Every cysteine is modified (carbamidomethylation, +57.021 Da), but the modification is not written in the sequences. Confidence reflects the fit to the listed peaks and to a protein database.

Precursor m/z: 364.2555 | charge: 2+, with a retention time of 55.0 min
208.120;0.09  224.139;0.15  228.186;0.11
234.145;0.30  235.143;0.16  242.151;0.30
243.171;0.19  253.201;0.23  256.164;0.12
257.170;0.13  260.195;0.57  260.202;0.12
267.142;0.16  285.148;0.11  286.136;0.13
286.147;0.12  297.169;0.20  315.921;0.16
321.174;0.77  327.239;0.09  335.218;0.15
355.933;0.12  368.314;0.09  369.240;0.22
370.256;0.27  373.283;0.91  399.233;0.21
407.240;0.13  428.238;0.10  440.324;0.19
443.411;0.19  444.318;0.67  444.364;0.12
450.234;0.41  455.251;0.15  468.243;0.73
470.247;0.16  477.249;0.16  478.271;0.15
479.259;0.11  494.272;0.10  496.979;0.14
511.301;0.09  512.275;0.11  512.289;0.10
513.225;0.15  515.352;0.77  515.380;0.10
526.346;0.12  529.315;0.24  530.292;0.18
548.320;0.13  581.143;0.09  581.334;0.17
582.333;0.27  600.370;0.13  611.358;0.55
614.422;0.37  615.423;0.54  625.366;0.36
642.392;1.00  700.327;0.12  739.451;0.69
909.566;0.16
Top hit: IVAALLK
Assignment confidence: 0.99
Molecular formula: C35H66N8O8 | Precursor mass error: -5.4 ppm | Matched intensity: 24% | Bonds covered: 5 of 6 | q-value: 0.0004 | Source protein: Uncharacterized protein C18G6.01c (SPAC18G6.01c, Q10102) | Residues: 126-132 | Observed mass: 726.496 Da | Order not shown by the fragments: L6-K7
Annotated peaks: 242.15: int VAA | 243.17: y2-NH3 | 256.16: int AAL | 260.20: y2 | 373.28: y3 | 444.32: y4 | 515.35: y5 | 614.42: y6

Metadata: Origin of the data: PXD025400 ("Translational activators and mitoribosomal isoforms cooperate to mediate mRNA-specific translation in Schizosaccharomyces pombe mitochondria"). Source species: Schizosaccharomyces pombe 927. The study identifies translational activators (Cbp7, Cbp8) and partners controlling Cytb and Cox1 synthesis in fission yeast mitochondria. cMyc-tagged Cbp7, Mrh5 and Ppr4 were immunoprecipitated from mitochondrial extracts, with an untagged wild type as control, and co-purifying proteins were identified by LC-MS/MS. Sample details: material: mitochondria; extract: anti-cMyc immunoprecipitate. enzyme=trypsin. MS/MS acquired on timsTOF Pro.